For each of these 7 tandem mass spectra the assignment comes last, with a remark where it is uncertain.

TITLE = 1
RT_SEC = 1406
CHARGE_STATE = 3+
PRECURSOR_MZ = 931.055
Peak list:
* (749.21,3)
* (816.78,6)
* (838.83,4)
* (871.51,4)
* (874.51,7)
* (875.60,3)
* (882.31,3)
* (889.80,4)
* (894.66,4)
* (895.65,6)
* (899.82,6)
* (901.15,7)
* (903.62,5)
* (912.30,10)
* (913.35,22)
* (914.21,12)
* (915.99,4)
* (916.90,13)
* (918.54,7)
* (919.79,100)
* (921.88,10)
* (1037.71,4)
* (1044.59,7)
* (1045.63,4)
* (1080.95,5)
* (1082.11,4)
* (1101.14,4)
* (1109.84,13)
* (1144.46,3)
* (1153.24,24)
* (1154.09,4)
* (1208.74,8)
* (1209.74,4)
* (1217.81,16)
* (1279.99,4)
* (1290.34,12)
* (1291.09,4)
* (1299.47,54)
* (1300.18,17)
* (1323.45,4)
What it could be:
1. GHYESGSGQTSGFGQ(deam)HESGSGQSSGYSK (0.45)
2. GHYESGSGQTSGFGQHESGSGQ(deam)SSGYSK (0.20)
3. GHYESGSGQ(deam)TSGFGQHESGSGQSSGYSK (0.15)
4. other (0.20)
Localization is not certain.
Annotation, taking the likeliest candidate: {"y11": 1044.59, "y18++": 894.66, "y21++": 1037.71, "y22++": 1080.95, "y23++": 1109.84, "y24++": 1153.24, "y25++": 1217.81, "y26++": 1299.47, "y27+++": 912.30, "b17++": 874.51, "y25-H2O++": 1208.74, "y26-H2O++ or y26-NH3++": 1290.34, "y11 13C": 1045.63}

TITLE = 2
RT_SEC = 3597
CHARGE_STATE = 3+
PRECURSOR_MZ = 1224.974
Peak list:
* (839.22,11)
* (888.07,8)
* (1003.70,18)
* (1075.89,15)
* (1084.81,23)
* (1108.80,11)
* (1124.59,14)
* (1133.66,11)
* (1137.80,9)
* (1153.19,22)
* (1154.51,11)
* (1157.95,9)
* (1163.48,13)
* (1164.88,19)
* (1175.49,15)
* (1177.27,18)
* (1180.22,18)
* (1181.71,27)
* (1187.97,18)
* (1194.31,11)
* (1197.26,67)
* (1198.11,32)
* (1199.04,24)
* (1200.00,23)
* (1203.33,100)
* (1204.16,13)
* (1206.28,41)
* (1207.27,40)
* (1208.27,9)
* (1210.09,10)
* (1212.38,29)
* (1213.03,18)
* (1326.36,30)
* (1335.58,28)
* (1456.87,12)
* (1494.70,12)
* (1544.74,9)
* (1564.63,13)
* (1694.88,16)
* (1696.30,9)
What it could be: no confident match

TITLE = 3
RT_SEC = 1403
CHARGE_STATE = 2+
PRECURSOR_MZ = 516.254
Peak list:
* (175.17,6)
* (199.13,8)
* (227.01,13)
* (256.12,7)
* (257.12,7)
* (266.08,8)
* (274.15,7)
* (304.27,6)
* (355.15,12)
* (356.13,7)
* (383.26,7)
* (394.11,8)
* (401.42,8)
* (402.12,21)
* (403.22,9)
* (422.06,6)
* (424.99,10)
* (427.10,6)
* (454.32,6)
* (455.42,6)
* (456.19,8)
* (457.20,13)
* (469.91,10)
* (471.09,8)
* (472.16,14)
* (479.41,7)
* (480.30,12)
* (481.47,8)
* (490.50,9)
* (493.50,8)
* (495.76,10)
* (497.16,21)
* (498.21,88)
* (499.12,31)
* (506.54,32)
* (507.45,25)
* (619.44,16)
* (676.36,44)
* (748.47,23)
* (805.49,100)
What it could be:
1. LLEGEE(cam)ER (0.55)
2. LLEGEEE(cam)R (0.10)
3. LLEGE(cam)EER (0.05)
4. other (0.30)
Localization is not certain.
Annotation, taking the likeliest candidate: {"y1": 175.17, "y2": 304.27, "y3": 490.50, "y4": 619.44, "y5": 676.36, "y6": 805.49}

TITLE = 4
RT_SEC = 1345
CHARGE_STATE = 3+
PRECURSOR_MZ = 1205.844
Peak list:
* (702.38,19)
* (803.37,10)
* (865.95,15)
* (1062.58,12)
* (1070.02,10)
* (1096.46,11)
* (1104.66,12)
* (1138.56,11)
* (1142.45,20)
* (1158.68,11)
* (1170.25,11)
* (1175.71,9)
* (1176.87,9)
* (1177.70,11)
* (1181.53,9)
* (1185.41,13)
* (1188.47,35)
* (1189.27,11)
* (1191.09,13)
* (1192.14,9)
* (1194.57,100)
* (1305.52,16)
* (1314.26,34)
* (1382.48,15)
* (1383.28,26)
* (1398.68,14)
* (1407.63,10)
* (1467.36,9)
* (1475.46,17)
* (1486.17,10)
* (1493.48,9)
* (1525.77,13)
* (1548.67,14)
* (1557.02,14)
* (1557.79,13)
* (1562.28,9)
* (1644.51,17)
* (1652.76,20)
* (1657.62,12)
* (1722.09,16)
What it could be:
1. SSQSNYGQHGSGSSQSSGYGQHGSSSGQTTGFGQ(deam)HR (0.70)
2. SSQSNYGQHGSGSSQSSGYGQHGSSSGQ(deam)TTGFGQHR (0.05)
3. other (0.25)
Localization is not certain.
Annotation, taking the likeliest candidate: {"y6": 702.38, "y7": 803.37, "y14": 1407.63, "y21++": 1062.58, "y23++": 1170.25, "y27++": 1314.26, "y28++": 1382.48, "y31++": 1557.02, "y33++": 1657.62, "b31++": 1486.17, "b34++": 1652.76, "y30++ or b15-NH3": 1475.46}

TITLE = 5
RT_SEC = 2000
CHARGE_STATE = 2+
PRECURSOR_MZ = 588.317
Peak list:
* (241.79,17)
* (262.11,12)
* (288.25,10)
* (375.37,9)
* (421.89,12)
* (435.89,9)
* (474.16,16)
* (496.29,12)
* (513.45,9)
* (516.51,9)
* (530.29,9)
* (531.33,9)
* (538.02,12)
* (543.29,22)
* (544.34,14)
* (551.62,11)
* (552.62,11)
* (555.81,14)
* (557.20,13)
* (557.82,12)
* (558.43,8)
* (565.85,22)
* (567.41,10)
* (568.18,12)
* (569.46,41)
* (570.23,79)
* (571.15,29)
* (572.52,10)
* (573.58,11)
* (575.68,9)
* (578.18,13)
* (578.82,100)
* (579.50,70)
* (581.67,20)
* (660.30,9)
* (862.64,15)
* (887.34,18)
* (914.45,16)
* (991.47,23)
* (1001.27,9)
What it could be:
1. AIETTD(cam)IISR (0.70)
2. other (0.30)
Annotation: {"y2": 262.11, "y3": 375.37, "y5": 660.30, "y7": 862.64, "y8": 991.47, "y8++": 496.29, "b8": 914.45, "prec-H2O++": 578.82}

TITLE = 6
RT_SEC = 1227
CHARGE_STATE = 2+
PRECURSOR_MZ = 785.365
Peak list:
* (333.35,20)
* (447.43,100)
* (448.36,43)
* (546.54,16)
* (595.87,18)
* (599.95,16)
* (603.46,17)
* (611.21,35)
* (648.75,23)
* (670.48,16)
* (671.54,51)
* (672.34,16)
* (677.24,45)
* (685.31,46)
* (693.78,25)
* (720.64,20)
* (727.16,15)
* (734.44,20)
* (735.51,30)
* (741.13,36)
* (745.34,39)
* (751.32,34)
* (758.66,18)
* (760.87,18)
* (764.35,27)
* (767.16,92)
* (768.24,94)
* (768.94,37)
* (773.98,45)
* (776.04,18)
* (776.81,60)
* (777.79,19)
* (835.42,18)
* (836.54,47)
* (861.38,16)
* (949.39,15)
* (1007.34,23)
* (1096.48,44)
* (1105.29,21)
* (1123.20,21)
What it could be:
1. LSSE(cam)M(ox)NTSTVNSAR (0.75)
2. other (0.25)
Annotation: {"y3": 333.35, "y4": 447.43, "y5": 546.54, "y7": 734.44, "y10": 1096.48, "b6": 735.51, "b7": 836.54, "b5-H2O": 603.46, "prec-H2O++": 776.81}

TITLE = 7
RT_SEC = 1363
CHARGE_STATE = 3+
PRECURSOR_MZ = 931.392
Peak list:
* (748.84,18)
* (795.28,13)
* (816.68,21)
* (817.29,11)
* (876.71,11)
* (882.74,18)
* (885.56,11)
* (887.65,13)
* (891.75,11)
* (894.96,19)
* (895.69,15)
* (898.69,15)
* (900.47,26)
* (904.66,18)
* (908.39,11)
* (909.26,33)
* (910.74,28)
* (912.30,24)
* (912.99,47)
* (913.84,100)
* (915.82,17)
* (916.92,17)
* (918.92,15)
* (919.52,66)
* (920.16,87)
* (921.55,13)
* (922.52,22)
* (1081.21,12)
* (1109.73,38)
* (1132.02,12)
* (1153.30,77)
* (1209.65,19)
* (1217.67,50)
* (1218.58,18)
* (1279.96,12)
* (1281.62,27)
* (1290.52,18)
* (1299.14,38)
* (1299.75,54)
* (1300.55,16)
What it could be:
1. GHYESGSGQTSGFGQ(deam)HESGSGQSSGYSK picked at isotope +1 (0.50)
2. GHYESGSGQTSGFGQHESGSGQ(deam)SSGYSK picked at isotope +1 (0.15)
3. other (0.35)
Annotation, taking the likeliest candidate: {"y9": 900.47, "y15++": 748.84, "y22++": 1081.21, "y23++": 1109.73, "y24++": 1153.30, "y25++": 1217.67, "y26++": 1299.14, "y27+++": 912.30, "b26++": 1279.96, "y8-H2O": 795.28}

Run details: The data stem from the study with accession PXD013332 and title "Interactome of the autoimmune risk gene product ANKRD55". The specimen is from Homo sapiens. Enzymatic digestion was performed using trypsin. The fragmentation method was CID. Fragment tolerance: 0.5 m/z.